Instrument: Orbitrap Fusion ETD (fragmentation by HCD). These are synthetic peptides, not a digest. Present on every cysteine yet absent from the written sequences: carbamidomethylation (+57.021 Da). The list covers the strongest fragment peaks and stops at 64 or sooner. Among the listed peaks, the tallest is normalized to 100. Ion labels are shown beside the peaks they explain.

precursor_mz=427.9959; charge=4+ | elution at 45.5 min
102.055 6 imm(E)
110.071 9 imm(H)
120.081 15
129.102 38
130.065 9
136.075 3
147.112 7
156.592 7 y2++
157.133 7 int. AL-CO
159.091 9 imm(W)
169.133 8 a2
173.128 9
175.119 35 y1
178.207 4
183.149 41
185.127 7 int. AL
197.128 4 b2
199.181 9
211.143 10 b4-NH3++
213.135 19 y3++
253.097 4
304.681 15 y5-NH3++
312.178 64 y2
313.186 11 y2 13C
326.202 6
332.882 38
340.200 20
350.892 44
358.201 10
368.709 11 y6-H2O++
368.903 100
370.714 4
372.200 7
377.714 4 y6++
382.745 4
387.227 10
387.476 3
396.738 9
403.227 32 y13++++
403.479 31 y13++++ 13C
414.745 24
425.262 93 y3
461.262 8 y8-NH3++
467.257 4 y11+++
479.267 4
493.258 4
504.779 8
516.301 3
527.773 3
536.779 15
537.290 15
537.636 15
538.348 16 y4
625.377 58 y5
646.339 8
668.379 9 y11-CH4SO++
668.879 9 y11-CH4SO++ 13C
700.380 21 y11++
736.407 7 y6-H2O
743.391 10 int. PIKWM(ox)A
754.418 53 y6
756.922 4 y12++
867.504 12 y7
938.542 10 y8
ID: VPIKWM(ox)ALESILHR [0.99]
Modifications: oxidation on M6; Explained intensity: 55%; Cleavages seen: 11 of 13; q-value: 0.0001; Observed mass: 1707.954 Da